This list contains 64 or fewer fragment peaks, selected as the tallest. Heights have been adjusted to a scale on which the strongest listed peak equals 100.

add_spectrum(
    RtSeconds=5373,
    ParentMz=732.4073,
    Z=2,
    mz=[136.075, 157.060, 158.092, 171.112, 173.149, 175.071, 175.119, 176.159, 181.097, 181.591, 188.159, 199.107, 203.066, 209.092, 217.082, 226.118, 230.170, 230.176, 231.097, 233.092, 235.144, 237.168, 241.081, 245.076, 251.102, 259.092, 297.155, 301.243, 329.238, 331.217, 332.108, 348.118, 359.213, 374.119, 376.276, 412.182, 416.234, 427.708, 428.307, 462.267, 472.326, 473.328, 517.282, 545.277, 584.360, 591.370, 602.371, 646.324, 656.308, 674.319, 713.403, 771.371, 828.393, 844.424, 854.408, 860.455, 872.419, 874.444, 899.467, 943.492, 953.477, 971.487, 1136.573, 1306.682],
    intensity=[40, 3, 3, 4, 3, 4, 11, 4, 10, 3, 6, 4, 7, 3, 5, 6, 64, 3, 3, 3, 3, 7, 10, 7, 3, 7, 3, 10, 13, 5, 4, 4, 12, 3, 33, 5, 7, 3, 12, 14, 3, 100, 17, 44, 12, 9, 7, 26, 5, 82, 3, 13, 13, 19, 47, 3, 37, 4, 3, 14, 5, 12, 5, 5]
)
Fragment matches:
mz,ion
175.119,y_1 +R
462.267,y_4 +SSL
329.238,b_1 +[TMT6plex]-V
428.307,b_2 +V
591.370,b_3 +Y
158.092,y_1-NH3
301.243,a_1
136.075,imm(Y)
230.170,tag ion
Best candidate: [TMT6plex]-VVYPQADSSLR 90%
Modifications: a TMT 6/10/11-plex tag on the N-terminus
Theoretical neutral mass: 1462.7983 Da
Backbone bonds with an ion: 5 of 10
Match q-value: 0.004
Precursor neutral mass: 1462.800 Da
Stretches of unproven order: P4-D7, S8-L10
Likely also present: [TMT6plex]-EGEEPTVYSDEEEPK[TMT6plex], charge 3, m/z 732.69; its peaks: y_1 376.276, b_2 416.234, y_2 473.328, b_3 545.277, y_3 602.371, b_4 674.319, b_5 771.371, y_5 860.455, b_6 872.419, b_7 971.487

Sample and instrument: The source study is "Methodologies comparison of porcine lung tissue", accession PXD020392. In terms of species, the sample is from Sus scrofa domesticus. The sample: material: lung tissue; tmt mix: control and hydrogen sulfide inhalation lung samples; fraction: fraction 4. The sample was digested using trypsin. Acquisition details: instrument Orbitrap Fusion Lumos, fragmentation HCD.